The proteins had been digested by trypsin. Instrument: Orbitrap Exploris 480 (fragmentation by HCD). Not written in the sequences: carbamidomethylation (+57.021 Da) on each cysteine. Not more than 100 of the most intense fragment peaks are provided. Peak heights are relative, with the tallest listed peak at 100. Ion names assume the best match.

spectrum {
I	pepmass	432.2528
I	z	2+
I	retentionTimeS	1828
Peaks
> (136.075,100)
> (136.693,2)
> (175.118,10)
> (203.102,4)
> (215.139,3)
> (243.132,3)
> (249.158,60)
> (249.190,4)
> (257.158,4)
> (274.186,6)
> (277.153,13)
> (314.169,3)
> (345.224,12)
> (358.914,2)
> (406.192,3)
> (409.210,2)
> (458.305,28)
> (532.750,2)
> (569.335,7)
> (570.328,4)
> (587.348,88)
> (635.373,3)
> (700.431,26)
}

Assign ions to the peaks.
y1 at 175.118; y2 at 274.186; y3 at 345.224; y4 at 458.305; y5 at 587.348; y6 at 700.431; b2 at 277.153; b3 at 406.192; y2-NH3 at 257.158; y5-H2O at 569.335; a2 at 249.158; int LE-CO at 215.139; int LE at 243.132; int ELA at 314.169; imm Y at 136.075

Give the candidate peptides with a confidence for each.
1. YLELAVR	near certain, 99%

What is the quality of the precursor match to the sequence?
The computed m/z is 432.2529; the error is therefore -0.2 ppm.